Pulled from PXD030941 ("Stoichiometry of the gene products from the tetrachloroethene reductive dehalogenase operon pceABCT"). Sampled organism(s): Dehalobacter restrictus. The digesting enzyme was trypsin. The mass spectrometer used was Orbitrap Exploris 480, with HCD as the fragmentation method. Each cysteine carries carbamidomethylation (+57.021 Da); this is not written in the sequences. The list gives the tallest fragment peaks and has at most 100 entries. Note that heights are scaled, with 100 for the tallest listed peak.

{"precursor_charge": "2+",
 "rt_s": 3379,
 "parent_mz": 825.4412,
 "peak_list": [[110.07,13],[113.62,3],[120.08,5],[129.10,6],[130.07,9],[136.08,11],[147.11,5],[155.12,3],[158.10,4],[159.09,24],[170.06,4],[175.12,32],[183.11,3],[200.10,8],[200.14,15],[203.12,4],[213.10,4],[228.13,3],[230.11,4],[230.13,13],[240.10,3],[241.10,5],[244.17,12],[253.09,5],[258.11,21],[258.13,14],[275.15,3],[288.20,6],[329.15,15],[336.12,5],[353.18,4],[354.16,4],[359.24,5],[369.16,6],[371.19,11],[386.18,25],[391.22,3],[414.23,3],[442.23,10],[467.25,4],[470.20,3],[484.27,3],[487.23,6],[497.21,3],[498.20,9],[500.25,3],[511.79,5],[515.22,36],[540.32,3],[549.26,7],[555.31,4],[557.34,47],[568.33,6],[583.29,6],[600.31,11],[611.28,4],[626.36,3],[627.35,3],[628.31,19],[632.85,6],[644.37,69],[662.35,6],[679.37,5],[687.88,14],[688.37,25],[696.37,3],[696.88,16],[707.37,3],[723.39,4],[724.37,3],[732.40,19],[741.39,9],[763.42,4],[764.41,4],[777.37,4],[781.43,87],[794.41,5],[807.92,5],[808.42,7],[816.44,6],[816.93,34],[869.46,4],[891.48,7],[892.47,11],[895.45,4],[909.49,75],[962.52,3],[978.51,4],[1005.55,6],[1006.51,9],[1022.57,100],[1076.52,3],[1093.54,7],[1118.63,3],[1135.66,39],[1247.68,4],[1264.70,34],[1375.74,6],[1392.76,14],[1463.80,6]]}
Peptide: WAQEILQHSPTALR (0.99)
Calculated mass: 1648.8685 Da | Matched intensity: 84% | Cleavages seen: 12 of 13 | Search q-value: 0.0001 | Protein match: 1,4-dihydroxy-2-naphthoyl-CoA synthase (menB, A0A857DKC2) | Species: Dehalobacter restrictus | Order not shown by the fragments: P10-T11
Peak labels: 110.07 [immonium H], 159.09 [immonium W], 175.12 [y1+], 200.10 [AQ internal], 230.11 [QE-CO internal], 230.13 [a2+], 240.10 [QE-H2O internal], 258.11 [QE internal], 258.13 [b2+], 288.20 [y2+], 329.15 [AQE internal], 353.18 [QEI-H2O internal], 359.24 [y3+], 369.16 [b3-NH3+], 371.19 [QEI internal], 386.18 [b3+], 391.22 [y7++], 442.23 [AQEI internal], 484.27 [QEIL internal], 487.23 [a4+], 497.21 [b4-H2O+], 498.20 [b4-NH3+], 511.79 [y9++], 515.22 [b4+], 540.32 [y5-NH3+], 557.34 [y5+], 568.33 [y10++], 600.31 [a5+], 611.28 [b5-NH3+], 626.36 [y6-H2O+], 627.35 [y6-NH3+], 628.31 [b5+], 632.85 [y11++], 644.37 [y6+], 687.88 [y12-H2O++], 688.37 [y12-NH3++], 696.88 [y12++], 732.40 [y13++], 741.39 [b6+], 763.42 [y7-H2O+], 764.41 [y7-NH3+], 781.43 [y7+], 816.44 [parent-H2O++], 816.93 [parent-NH3++], 869.46 [b7+], 891.48 [y8-H2O+], 892.47 [y8-NH3+], 909.49 [y8+], 978.51 [a8+], 1005.55 [y9-NH3+], 1006.51 [b8+], 1022.57 [y9+], 1076.52 [b9-NH3+], 1093.54 [b9+], 1118.63 [y10-NH3+], 1135.66 [y10+], 1247.68 [y11-NH3+], 1264.70 [y11+], 1375.74 [y12-NH3+], 1392.76 [y12+], 1463.80 [y13+]